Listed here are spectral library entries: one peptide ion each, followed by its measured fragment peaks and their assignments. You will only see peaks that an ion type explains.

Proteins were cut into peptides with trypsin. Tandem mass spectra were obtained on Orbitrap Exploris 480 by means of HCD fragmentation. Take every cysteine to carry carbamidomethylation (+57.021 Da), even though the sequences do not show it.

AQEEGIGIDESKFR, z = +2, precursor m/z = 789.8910
101.071 5 imm(Q)
102.055 9 imm(E)
175.120 9 y1
183.077 17 b2-NH3
200.103 46 b2
241.082 6 internal EE-H2O
259.092 6 internal EE
316.114 7 internal EEG
322.187 5 y2
329.146 17 b3
458.189 6 b4
515.211 9 b5
537.316 6 y4
561.304 6 y10++
600.299 9 a6
625.827 8 y11++
628.293 7 b6
666.358 13 y5
681.340 7 y12-H2O++
690.346 18 y12++
745.862 9 y13-NH3++
754.375 6 y13++
780.891 14 precursor-H2O++
781.385 38 y6
894.469 13 y7
951.491 100 y8
1064.575 17 y9
1121.597 49 y10
1250.641 26 y11
1361.668 5 y12-H2O
1379.685 38 y12
Probability: 0.99